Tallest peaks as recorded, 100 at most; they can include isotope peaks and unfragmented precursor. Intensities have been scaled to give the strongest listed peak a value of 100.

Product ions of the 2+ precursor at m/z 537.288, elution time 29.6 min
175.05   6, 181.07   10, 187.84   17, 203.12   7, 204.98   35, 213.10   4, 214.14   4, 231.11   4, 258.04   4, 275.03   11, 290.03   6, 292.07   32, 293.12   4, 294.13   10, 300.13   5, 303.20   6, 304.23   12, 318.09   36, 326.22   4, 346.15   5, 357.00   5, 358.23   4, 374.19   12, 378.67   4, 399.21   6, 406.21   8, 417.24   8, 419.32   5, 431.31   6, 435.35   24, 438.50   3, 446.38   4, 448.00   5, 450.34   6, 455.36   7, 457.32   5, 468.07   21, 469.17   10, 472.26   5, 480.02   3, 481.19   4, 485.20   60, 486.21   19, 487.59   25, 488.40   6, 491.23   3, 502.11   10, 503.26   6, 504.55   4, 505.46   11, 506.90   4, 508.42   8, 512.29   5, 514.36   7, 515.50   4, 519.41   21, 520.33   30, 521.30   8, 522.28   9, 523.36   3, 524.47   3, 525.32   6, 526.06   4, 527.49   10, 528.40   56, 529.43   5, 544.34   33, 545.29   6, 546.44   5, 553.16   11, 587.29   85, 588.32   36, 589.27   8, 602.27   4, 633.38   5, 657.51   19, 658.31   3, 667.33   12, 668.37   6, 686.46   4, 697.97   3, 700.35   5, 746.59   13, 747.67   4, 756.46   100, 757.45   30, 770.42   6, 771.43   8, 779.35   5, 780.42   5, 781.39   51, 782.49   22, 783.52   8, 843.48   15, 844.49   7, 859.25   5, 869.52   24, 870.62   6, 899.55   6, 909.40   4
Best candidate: VMDALGLAQR
Assignment confidence: high
Alternatives: GM[Oxidation]LPLEIER - very low
Modified residues: none
Molecular formula: C45H80N14O14S
Monoisotopic mass: 1072.5699 Da
Backbone bonds with an ion: 8 of 9
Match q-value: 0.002
Protein match: Mitochondrial import inner membrane translocase subunit TIM22 (Tb11.01.4870, Q382K7)
Species: Trypanosoma brucei
Neutral mass: 1072.561 Da
Identified fragments, taking the likeliest candidate: [(175.05, "y1"), (203.12, "a2"), (213.10, "b2-18"), (231.11, "b2"), (303.20, "y2"), (318.09, "a3"), (346.15, "b3"), (374.19, "y3"), (399.21, "b4-18"), (417.24, "b4"), (512.29, "b5-18"), (528.40, "prec-18^2"), (544.34, "y5"), (545.29, "y5 M+1"), (587.29, "b6"), (588.32, "b6 M+1"), (657.51, "y6"), (700.35, "b7"), (771.43, "b8"), (843.48, "y8"), (844.49, "y8 M+1"), (899.55, "b9")]

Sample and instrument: Sample source (organism): Trypanosoma brucei brucei TREU927. The peptides result from digestion with trypsin. Data acquired on LTQ Orbitrap Elite. Expect fragment mass errors of up to 0.5 m/z.